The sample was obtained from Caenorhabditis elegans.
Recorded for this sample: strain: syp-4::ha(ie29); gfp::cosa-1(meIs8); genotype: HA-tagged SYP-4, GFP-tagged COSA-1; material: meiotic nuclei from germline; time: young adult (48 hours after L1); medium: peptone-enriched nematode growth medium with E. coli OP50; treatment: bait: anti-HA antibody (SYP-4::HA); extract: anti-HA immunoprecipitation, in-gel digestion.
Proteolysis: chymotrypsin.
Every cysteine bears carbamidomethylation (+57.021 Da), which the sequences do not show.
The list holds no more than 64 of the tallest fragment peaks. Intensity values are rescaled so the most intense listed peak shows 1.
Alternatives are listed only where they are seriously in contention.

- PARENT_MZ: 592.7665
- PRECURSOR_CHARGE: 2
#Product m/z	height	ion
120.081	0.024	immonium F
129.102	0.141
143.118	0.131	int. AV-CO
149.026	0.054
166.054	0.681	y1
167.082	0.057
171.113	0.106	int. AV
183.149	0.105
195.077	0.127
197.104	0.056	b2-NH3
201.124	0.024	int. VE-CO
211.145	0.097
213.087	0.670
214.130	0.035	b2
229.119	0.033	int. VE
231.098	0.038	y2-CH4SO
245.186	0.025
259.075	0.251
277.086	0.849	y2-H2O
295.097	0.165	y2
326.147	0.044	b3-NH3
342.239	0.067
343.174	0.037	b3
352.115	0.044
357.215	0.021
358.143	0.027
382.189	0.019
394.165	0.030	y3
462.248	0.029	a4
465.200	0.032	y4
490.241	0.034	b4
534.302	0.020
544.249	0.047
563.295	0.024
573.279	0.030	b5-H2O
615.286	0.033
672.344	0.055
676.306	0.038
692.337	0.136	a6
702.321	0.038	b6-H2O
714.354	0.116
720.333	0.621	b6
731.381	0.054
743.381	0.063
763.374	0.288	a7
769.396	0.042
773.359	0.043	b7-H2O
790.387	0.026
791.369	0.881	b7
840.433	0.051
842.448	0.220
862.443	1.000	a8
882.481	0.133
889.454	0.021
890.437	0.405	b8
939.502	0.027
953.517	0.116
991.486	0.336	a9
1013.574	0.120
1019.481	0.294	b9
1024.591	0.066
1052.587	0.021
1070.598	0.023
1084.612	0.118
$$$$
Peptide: GREFTEAVEM(+15.99) (prob. 99%)
Molecular formula: C49H77N13O19S; Backbone bonds with an ion: 7 of 9; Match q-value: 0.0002; Precursor neutral mass: 1183.518 Da; Specificity: one end was not made by the enzyme